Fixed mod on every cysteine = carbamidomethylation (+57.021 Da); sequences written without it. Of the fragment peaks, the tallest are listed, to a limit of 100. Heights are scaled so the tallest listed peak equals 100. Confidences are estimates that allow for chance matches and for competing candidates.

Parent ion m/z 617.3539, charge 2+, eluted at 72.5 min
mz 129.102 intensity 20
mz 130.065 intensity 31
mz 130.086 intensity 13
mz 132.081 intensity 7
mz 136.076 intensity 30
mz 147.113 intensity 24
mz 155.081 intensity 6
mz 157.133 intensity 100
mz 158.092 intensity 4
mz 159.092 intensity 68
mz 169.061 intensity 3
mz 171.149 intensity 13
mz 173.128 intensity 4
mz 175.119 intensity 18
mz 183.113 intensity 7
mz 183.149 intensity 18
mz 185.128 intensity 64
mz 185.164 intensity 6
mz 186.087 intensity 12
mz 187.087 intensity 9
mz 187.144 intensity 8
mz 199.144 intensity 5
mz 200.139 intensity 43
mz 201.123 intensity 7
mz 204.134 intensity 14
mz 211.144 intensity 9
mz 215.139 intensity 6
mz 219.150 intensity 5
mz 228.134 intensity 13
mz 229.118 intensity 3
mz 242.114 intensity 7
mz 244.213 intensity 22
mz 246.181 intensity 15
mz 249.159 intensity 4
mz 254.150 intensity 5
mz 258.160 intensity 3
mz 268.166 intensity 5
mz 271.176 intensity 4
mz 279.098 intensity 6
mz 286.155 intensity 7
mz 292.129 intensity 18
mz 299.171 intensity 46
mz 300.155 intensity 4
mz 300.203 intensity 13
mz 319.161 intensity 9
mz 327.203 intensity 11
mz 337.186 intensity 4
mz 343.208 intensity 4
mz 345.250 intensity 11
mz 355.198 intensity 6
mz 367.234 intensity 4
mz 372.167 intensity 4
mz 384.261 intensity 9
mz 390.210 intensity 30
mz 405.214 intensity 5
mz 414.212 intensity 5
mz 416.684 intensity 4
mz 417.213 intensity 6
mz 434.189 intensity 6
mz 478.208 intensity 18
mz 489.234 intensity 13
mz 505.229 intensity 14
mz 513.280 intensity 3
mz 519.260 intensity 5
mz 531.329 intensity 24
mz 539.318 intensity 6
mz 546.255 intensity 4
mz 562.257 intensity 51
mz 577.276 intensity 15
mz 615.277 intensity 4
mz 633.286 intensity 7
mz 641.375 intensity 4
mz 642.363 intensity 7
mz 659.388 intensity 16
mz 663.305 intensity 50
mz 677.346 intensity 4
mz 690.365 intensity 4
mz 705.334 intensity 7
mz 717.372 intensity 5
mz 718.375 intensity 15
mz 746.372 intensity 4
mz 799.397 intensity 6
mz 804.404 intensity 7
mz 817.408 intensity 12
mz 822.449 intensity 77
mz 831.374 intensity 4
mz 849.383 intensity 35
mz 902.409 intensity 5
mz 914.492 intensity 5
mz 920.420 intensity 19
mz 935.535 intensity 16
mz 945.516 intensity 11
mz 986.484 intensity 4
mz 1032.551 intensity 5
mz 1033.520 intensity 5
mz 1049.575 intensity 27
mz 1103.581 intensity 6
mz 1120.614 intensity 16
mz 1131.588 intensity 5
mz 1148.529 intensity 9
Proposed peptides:
1. LANIYQWVVK (99%)
Molecular formula: C60H92N14O14
Calculated mass: 1232.6917 Da
Bonds covered: 9 of 9
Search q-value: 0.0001
Protein's organism: Entamoeba histolytica
Precursor neutral mass: 1232.693 Da
Residues the ladder does not order: none
Fragment ions: 129.102 y_1-H2O, 130.086 y_1-NH3, 136.076 Y immonium, 147.113 y_1, 157.133 a_2, 158.092 int AN-CO, 159.092 W immonium, 171.149 int VV-CO, 185.128 b_2, 186.087 int AN, 199.144 int VV, 200.139 int NI-CO, 228.134 int NI, 246.181 y_2, 258.160 int WV-CO, 271.176 a_3, 286.155 int WV, 292.129 int YQ, 299.171 b_3, 345.250 y_3, 405.214 int IYQ, 414.212 int QWV, 478.208 int YQW, 513.280 int QWVV, 519.260 int NIYQ, 531.329 y_4, 577.276 int YQWV, 642.363 y_5-NH3, 659.388 y_5, 822.449 y_6, 935.535 y_7, 1032.551 y_8-NH3, 1049.575 y_8, 1103.581 y_9-NH3, 1120.614 y_9
Probably mixed in: ALSGPIYDIAWTGDSQR [z=3] - 175.119 y_1, 390.210 y_3, 539.318 b_6, 562.257 y_5, 663.305 y_6, 817.408 b_8, 849.383 y_7, 920.420 y_8, 1148.529 y_10

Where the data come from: The sample was taken from Entamoeba histolytica HM-1:IMSS. Conditions of this sample: strain: HM-1:IMSS; material: trophozoites; genotype: empty vector (pEhEx-HA mock); treatment: DSP crosslinking; medium: BIS medium; extract: anti-HA co-immunoprecipitation eluate. The peptides result from digestion with trypsin. The mass spectrometer used for acquisition was Orbitrap Fusion Lumos.